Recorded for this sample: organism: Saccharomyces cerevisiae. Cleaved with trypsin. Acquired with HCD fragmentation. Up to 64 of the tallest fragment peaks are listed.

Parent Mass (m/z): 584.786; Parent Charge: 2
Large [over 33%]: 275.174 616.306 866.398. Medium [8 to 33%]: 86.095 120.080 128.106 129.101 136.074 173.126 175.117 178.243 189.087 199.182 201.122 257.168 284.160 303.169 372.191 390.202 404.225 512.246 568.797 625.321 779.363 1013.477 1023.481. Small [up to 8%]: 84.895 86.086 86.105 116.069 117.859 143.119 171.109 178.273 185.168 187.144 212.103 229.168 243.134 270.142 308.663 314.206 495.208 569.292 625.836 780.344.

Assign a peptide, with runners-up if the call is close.
#1 [Acetyl]-LFSYPDTQR (prob. 0.85)

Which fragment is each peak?
mz,ion
86.10,imm L/I
120.08,imm F
128.11,a1
136.07,imm Y
175.12,y1
275.17,a2
303.17,b2
372.19,b3-H2O
390.20,b3
404.23,y3
616.31,y5
779.36,y6
866.40,b7
1013.48,y8